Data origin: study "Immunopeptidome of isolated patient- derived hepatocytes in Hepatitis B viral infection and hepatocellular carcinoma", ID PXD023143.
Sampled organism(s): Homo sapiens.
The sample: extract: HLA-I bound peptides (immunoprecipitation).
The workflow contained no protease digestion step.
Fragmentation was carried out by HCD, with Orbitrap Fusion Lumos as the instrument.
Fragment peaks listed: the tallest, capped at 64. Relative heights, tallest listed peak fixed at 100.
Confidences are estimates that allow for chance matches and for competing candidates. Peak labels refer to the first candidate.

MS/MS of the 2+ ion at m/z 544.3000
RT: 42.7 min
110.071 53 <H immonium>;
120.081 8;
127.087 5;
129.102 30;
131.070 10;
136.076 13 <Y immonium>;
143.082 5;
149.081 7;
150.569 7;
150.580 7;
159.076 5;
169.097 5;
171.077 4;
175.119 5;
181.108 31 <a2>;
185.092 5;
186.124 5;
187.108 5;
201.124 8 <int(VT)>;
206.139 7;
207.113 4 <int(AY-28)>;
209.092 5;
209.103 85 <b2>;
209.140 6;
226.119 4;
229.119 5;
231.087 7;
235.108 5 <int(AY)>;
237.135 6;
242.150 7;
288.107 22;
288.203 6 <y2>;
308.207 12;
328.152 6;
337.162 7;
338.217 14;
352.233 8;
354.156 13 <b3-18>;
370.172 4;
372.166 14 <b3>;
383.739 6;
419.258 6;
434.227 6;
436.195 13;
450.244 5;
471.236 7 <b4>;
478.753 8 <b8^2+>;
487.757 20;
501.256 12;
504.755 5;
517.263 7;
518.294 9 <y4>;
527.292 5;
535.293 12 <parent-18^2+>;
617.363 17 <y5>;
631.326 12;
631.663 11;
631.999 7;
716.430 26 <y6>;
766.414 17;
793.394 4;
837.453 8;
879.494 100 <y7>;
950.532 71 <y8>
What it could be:
1. HAYVVTERI, 0.99
Molecular formula: C49H78N14O14
Monoisotopic mass: 1086.5822 Da
Precursor mass error: +3.0 ppm
Intensity explained: 56%
Bond coverage: 7 of 8
From protein: Sarcosine dehydrogenase, mitochondrial (SARDH, Q9UL12)
Organism: Homo sapiens
Neutral mass: 1086.585 Da
Stretches of unproven order: T6-E7